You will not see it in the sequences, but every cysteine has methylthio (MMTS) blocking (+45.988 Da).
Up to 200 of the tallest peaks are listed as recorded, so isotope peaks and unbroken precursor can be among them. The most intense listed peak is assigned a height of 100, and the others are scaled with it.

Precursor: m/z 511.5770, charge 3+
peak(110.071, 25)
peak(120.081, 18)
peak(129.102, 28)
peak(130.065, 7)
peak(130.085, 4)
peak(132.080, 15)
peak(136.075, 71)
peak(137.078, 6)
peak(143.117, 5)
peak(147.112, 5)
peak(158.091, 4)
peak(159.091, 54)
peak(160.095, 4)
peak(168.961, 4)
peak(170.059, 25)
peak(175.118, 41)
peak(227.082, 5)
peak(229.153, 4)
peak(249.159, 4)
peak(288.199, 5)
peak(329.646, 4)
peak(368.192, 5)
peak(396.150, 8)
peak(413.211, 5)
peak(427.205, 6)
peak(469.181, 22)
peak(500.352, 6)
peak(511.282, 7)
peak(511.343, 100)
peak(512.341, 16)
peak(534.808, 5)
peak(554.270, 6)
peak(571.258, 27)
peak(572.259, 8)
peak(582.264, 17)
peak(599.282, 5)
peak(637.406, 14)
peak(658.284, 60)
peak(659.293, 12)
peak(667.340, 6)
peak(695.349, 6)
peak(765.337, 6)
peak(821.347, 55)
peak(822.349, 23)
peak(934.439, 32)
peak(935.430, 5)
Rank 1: WGGQGLLYSGSHDR (highly likely, 90%)
PTMs: none
Monoisotopic mass: 1531.7168 Da
Precursor error: -5.0 ppm
Intensity explained: 60%
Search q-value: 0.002
Taxon: Saccharomyces cerevisiae
Residues whose order the peaks leave open: W1-L6, G10-S11, H12-D13
Peak labels: 110.071 immonium H; 136.075 immonium Y; 137.078 immonium Y iso1; 158.091 y1-17; 159.091 immonium W; 160.095 immonium W iso1; 175.118 y1; 329.646 y6^2+; 427.205 y3; 469.181 b5-17; 571.258 y5; 572.259 y5 iso1; 582.264 b6-17; 599.282 b6; 658.284 y6; 659.293 y6 iso1; 695.349 b7-17; 821.347 y7; 822.349 y7 iso1; 934.439 y8

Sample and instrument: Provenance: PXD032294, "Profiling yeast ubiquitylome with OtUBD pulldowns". The origin of the sample is Saccharomyces cerevisiae. Conditions of this sample: material: whole cell lysate, affinity pulldown eluate; medium: YPD; time: mid-exponential phase. The digest was prepared with trypsin. Acquired on Q Exactive.